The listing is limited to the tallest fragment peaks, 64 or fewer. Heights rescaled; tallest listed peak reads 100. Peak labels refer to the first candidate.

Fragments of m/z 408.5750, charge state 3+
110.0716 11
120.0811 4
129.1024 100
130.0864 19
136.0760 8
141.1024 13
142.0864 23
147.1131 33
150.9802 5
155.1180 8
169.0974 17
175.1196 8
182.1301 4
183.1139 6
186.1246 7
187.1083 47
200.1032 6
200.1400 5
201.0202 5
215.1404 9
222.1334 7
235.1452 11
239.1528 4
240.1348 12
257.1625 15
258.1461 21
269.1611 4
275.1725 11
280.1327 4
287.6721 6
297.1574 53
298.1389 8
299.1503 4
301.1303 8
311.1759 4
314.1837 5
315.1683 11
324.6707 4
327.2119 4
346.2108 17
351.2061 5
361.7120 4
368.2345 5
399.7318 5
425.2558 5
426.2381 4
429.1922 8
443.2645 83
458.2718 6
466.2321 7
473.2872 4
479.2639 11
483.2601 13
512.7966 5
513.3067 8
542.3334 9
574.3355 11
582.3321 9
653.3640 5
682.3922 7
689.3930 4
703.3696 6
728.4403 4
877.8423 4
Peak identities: 147.11 = y1 +K; 275.17 = y2 +Q; 346.21 = y3 +A; 443.26 = y4 +P; 222.13 = y4++; 542.33 = y5 +V; 728.44 = y6 +K(cm); 512.80 = y9++ +PAQ; 200.14 = b2 +KA; 368.23 = b4 +PA; 682.39 = b6 +QK(cm); 129.10 = y1-H2O; 130.09 = y1-NH3; 257.16 = y2-H2O; 258.15 = y2-NH3; 425.26 = y4-H2O; 426.24 = y4-NH3; 182.13 = b2-H2O; 183.11 = b2-NH3; 351.21 = b4-NH3; 479.26 = b5-NH3; 240.13 = b5-NH3++; 297.16 = PAQ internal; 483.26 = PAQK(cm) internal; 582.33 = PAQK(cm)V internal
Assignment: KAPAQK(cm)VPAQK 0.75
Neutral mass: 1222.703 Da

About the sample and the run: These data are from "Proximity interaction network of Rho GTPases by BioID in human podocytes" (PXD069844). Species: Homo sapiens. BioID proximity labelling in immortalized human podocytes with BirA-tagged RhoA, Rac1 and Cdc42 baits. Baits cover wild-type, nucleotide-free and constitutively active forms to map interactors of each nucleotide state. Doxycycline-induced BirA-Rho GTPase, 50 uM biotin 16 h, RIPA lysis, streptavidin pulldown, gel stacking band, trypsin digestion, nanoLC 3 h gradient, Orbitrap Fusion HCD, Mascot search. Proteolysis: trypsin. Instrument used: Orbitrap Fusion.